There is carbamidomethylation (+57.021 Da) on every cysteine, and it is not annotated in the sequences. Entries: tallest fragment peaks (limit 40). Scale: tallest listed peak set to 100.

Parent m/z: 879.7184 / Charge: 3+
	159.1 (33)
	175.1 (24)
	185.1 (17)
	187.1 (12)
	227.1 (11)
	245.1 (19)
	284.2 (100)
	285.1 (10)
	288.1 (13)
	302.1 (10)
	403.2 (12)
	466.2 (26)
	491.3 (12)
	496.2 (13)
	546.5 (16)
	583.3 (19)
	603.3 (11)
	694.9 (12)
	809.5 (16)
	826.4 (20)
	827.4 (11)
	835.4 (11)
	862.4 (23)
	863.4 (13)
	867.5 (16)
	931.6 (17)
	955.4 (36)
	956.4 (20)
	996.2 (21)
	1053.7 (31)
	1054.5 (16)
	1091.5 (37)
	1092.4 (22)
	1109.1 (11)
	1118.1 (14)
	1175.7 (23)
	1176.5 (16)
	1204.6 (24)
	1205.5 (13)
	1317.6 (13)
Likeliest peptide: TGEDEDEEDNDALLK(+8)ENESPDVR(+10)
Chance of being right: 0.99
PTMs: a heavy SILAC label on K15 and a heavy SILAC label on R23
Precursor mass error: +0.2 ppm
Explained intensity: 71%
Bond coverage: 17 of 22
Protein match: THO complex subunit 1 (THOC1, Q96FV9)
Taxon: Homo sapiens
Measured neutral mass: 2636.133 Da
Residues whose order the peaks leave open: T1-G2, E8-D9, N10-D11, N17-E18, P20-D21
Interpreted peaks: 159.1: b2 | 185.1: y1 | 284.2: y2 | 288.1: b3 | 403.2: b4 | 496.2: y4 | 546.5: y9++ | 583.3: y5 | 694.9: y12++ | 809.5: y14++ | 826.4: y7 | 827.4: y7 M+1 | 931.6: y16++ | 955.4: y8 | 956.4: y8 M+1 | 996.2: y17++ | 1053.7: y18++ | 1091.5: y9 | 1092.4: y9 M+1 | 1109.1: y19-H2O++ | 1118.1: y19++ | 1175.7: y20++ | 1204.6: y10 | 1205.5: y10 M+1 | 1317.6: y11

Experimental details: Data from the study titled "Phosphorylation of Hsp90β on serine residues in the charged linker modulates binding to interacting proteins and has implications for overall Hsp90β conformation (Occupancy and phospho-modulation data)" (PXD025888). Sample origin: Homo sapiens. Data acquired on Orbitrap Fusion. Fragment m/z values are accurate only to about 0.5.